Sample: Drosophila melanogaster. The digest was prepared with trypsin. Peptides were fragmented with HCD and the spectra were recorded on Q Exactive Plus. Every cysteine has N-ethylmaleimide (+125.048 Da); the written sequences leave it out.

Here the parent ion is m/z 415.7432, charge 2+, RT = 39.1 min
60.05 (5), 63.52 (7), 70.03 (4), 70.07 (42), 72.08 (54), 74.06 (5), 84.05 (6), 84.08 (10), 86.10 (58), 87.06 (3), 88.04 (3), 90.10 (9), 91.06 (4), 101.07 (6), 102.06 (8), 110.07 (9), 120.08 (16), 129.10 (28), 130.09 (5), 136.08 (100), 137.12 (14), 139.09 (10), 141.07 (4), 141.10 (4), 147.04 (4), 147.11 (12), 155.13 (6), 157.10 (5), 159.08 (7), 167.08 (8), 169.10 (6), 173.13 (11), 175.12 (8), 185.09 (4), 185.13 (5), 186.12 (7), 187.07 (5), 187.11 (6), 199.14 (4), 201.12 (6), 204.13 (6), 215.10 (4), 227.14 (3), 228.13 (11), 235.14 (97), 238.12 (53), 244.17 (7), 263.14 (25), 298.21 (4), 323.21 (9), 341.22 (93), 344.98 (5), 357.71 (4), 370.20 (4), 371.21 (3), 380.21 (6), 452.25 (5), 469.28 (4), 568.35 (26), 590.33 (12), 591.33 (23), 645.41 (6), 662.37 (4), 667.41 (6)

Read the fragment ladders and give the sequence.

Precursor at m/z 415.7432 and 2+, hence neutral mass 829.472 Da.

Take water plus a proton (19.018) as the start and read the y series from the C-terminus:
y1 147.11: +128.09 = K
y2 244.17: +97.06 = P
y3 341.22: +97.05 = P
y4 469.28: +128.06 = Q
y5 568.35: +99.07 = V
y6 667.41: +99.06 = V
Delta (MH+ - last y): 163.07 = Y

Match = YVVQPPK, mass (calc.) = 829.470 Da.

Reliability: near certain, 99%
Identified fragments:
147.11 → y1
244.17 → y2
341.22 → y3
469.28 → y4
235.14 → y4^2
568.35 → y5
667.41 → y6
263.14 → b2
129.10 → y1-18
130.09 → y1-17
227.14 → y2-17
323.21 → y3-18
452.25 → y4-17
199.14 → int(VV)
228.13 → int(VQ)
70.07 → imm(P)
72.08 → imm(V)
84.05 → imm(Q-17)
84.08 → imm(K-17)
101.07 → imm(Q)
136.08 → imm(Y)